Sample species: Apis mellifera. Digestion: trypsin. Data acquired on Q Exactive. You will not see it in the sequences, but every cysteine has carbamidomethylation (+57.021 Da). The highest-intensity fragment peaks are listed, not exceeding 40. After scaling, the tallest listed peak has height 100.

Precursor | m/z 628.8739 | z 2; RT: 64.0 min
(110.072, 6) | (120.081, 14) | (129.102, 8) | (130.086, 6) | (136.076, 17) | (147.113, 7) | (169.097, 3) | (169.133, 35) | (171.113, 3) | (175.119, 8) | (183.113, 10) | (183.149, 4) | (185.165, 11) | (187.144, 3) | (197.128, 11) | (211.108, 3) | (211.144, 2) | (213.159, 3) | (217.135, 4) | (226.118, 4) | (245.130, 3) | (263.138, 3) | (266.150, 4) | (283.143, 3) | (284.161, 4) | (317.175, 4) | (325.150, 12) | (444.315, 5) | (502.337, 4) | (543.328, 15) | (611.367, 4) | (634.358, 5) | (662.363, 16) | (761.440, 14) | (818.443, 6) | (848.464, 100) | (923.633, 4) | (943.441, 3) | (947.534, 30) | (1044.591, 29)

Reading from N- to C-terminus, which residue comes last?
Arginine, R.

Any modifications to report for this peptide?
None to report.

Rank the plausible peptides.
- VLPVSVCTLLR (confidence 99%)

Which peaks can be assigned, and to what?
175.119 = y1 +R, 502.337 = y4 +TLL, 662.363 = y5 +C, 761.440 = y6 +V, 848.464 = y7 +S, 947.534 = y8 +V, 1044.591 = y9 +P, 213.159 = b2 +VL, 185.165 = a2, 169.133 = PV-CO internal, 183.149 = LP-CO internal, 197.128 = PV internal, 211.144 = LP internal, 266.150 = PVS-H2O internal, 284.161 = PVS internal

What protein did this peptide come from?
Uncharacterized protein LOC725621 (LOC725621, A0A7M7MTQ2), residues 759 to 769.

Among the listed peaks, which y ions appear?
y1, y4, y5, y6, y7, y8 and y9.